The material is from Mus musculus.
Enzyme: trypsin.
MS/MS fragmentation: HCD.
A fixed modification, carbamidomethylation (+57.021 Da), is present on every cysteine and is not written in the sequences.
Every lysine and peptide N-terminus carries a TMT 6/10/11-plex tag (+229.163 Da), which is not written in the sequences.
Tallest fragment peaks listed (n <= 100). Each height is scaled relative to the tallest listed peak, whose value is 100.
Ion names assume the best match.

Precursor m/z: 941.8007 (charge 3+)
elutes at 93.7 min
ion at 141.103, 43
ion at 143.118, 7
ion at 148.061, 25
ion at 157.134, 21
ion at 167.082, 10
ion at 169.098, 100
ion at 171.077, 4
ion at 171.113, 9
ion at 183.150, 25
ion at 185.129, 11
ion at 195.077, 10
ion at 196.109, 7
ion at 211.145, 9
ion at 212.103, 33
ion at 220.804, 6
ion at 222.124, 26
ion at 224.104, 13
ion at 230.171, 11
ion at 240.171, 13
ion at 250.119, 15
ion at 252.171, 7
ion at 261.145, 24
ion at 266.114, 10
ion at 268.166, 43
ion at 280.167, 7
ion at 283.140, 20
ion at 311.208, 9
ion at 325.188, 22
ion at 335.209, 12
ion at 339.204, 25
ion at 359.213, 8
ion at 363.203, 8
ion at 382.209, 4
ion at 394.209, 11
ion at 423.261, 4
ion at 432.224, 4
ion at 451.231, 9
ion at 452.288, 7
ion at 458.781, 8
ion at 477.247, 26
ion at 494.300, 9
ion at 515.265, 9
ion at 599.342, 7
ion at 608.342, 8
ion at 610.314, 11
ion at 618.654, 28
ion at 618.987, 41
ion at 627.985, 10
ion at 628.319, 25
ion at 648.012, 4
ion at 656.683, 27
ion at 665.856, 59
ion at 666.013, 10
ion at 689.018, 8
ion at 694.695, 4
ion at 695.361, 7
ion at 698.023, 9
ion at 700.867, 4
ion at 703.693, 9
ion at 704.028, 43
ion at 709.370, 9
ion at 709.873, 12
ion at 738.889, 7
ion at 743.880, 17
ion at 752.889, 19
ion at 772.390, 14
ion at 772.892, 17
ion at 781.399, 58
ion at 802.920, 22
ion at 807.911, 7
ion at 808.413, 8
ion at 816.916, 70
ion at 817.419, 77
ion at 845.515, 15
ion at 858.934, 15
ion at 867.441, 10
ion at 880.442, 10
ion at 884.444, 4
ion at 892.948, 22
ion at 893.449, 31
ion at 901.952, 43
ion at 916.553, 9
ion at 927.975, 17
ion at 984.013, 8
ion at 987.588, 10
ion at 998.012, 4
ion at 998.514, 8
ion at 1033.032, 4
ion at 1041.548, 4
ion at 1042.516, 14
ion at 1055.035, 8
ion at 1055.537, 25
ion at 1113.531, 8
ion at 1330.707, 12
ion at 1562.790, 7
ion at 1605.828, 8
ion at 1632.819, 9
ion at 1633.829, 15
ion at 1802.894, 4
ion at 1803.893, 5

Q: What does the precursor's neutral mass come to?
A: 2822.380 Da, which is the difference m/z − 1.00728 multiplied by 3.

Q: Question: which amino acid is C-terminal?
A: Residue: glutamate (E).

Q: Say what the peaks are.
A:
ion	m/z
y1	148.061
y2	261.145
y6	599.342
b1	359.213
b3	845.515
b3^2+	423.261
b4	916.553
b4^2+	458.781
b5	987.588
b5^2+	494.300
b8^2+	608.342
b9	1330.707
b9^2+	665.856
b10^2+	709.370
b11^2+	752.889
b12^2+	781.399
b13	1632.819
b13^2+	816.916
b14^2+	867.441
b11-H2O^2+	743.880
b12-H2O^2+	772.390
b12-NH3^2+	772.892
b13-H2O^2+	807.911
b14-NH3^2+	858.934
b15-H3PO4	1802.894
b15-H3PO4^2+	901.952
internal-PAV	268.166
internal-NPA	283.140
internal-PIN	325.188
internal-PAVA	339.204
internal-NPAV	382.209
internal-PAVAL	452.288
cleaved tag	230.171
b10^2+ iso1	709.873
b13-H2O^2+ iso1	808.413
b13^2+ iso1	817.419
b13 iso1	1633.829
b15-H3PO4 iso1	1803.893

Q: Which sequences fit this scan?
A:
1. EKEAAGGNDSSGATS[+79.9663]PINPAVALE	0.95

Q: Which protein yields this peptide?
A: Neural cell adhesion molecule L1 (L1cam, P11627), residues 1237 to 1260.

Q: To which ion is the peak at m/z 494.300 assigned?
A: m/z 494.300 is labelled b5^2+, which refers to the first 5 residues (EKEAA), charge 2+.

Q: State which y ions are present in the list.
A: y1, y2 and y6.

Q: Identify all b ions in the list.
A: b1, b3, b4, b5, b8, b9, b10, b11, b12, b13 and b14.